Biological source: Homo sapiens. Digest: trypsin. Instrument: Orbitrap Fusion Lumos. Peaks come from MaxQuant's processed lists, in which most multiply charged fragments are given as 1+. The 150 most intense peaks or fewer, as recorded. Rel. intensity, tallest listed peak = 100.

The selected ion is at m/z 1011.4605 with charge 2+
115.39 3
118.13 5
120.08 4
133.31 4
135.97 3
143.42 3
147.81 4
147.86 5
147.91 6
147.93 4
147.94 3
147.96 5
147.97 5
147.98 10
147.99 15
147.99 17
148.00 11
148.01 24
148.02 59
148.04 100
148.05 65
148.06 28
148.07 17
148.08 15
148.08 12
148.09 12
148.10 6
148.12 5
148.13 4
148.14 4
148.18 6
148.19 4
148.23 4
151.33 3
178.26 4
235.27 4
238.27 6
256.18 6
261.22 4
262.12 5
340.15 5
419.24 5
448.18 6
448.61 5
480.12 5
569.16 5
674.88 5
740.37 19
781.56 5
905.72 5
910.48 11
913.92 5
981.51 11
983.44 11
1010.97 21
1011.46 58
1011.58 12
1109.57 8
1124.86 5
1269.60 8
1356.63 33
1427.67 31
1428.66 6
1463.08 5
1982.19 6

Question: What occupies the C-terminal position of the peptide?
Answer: Lysine, i.e. K.

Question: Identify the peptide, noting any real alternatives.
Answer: FGENFASC[+57.0215]QAGISSFYTK[+8.0142]
Estimated probability: 0.99

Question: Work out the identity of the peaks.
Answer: 1011.46: precursor 2+, 1356.63: y12, 1427.67: y13, 740.37: y6, 910.48: y8, 981.51: y9, 1109.57: y10, 1269.60: y11, 448.18: b4, 256.18: y2, 419.24: y3, 120.08: immonium F

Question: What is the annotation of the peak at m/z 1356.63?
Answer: What appears at m/z 1356.63 is y12, namely the last 12 residues (SCQAGISSFYTK), charge 1+.